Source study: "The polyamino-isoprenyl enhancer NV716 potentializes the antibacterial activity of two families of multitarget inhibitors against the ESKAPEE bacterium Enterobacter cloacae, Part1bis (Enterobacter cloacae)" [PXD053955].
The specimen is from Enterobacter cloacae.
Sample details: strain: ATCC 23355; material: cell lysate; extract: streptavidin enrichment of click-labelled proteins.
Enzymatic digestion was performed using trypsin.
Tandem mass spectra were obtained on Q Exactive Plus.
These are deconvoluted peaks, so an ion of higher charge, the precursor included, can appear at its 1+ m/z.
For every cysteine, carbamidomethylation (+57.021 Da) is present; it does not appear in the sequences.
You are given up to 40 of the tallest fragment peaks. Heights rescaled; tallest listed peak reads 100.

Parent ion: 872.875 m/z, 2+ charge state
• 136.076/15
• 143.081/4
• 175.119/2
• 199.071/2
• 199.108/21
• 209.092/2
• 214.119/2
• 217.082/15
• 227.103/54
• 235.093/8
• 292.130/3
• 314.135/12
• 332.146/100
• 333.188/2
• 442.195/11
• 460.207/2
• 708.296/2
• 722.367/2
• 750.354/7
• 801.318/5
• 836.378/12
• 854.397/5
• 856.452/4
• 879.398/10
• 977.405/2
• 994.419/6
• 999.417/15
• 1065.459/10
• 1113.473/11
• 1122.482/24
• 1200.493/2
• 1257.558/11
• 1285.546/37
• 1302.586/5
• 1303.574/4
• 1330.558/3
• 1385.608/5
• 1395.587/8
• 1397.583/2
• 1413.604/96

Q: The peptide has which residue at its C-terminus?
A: The residue is serine (S).

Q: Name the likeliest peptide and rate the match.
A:
#1 AAASNPTHEDAGYQPES: firm

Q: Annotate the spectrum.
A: 136.08 immonium Y, 143.08 b2, 199.11 internal PT, 209.09 internal PE-H2O, 214.12 b3, 217.08 y2-H2O, 227.10 internal PE, 235.09 y2, 292.13 internal YQ, 314.14 y3-H2O, 332.15 y3, 442.20 y4-H2O, 460.21 y4, 750.35 b8, 879.40 b9, 977.41 b10-NH3, 994.42 b10, 1065.46 b11, 1122.48 b12, 1257.56 a13, 1285.55 b13, 1330.56 y12, 1385.61 a14, 1395.59 b14-H2O, 1413.60 b14